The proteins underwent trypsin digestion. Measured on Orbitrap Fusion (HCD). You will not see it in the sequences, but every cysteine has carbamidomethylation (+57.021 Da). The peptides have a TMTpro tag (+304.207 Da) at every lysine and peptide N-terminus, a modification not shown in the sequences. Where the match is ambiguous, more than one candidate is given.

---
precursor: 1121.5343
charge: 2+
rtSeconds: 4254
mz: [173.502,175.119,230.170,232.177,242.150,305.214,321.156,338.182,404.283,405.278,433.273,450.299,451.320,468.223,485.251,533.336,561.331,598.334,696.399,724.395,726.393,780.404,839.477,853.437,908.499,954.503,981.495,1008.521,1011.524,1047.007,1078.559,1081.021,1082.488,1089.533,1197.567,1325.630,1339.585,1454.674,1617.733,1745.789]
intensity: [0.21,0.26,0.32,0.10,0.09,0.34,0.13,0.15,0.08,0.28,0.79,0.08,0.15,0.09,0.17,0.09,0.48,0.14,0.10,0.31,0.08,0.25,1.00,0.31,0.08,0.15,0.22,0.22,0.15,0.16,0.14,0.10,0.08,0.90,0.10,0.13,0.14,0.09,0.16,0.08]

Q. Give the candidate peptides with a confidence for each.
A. QQYEQCM(ox)DLQLFYR 99%

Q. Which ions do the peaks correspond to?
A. y1 (175.119), y2 (338.182), y3 (485.251), y4 (598.334), y5 (726.393), y6 (839.477), y7 (954.503), b1 (433.273), b2 (561.331), b3 (724.395), b4 (853.437), b5 (981.495), y2-NH3 (321.156), y3-NH3 (468.223), y9-CH4SO (1197.567), y10-CH4SO (1325.630), y11-CH4SO (1454.674), y12-CH4SO (1617.733), y13-CH4SO (1745.789), b8-CH4SO (1339.585), a1 (405.278), a2 (533.336), a3 (696.399), prec-CH4SO++ (1089.533), int(LQ) (242.150), intact tag (305.214)

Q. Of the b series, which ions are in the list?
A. b1, b2, b3, b4 and b5.

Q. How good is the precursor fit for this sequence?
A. Calculated m/z: 1121.5332; error: +1.0 ppm.